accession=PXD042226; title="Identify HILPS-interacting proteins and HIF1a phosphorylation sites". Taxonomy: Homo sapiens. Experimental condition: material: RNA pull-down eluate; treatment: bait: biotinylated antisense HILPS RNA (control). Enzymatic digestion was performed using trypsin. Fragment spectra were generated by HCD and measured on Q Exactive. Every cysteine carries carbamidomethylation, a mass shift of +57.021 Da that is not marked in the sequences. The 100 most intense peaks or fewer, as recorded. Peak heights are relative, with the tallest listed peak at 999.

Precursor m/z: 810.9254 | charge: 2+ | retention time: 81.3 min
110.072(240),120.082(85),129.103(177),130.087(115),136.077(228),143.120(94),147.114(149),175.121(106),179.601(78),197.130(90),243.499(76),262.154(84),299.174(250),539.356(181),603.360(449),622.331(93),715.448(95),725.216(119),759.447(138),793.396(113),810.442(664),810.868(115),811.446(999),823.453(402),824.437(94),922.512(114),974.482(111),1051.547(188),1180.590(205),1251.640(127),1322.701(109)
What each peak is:
  603.360 y5
  823.453 y7
  299.174 b3
  136.077 imm Y
  1180.590 y10
  1051.547 y9
  539.356 y5-CH4SO
  129.103 y1-H2O
  147.114 y1
  759.447 y7-CH4SO
  1251.640 y11
  130.087 y1-NH3
  922.512 y8
  143.120 a2
  197.130 int PV
Call: GLQAAEEVGYPVM(+15.99)IK (fairly confident); GLQAAEEVGYP(+15.99)VMIK (doubtful)
Same sequence; the site is what is uncertain.
Modifications: oxidation on M13; Chemical formula: C72H117N17O23S; Calculated monoisotopic mass: 1619.8229 Da; Precursor error: +8.2 ppm; Intensity explained: 48%; Backbone bonds with an ion: 8 of 14; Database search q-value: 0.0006; From protein: Acetyl-CoA carboxylase 1 (ACACA, Q13085); Position in protein: 297-311; Protein's organism: Homo sapiens; Precursor neutral mass: 1619.836 Da; Specificity: one end was not made by the enzyme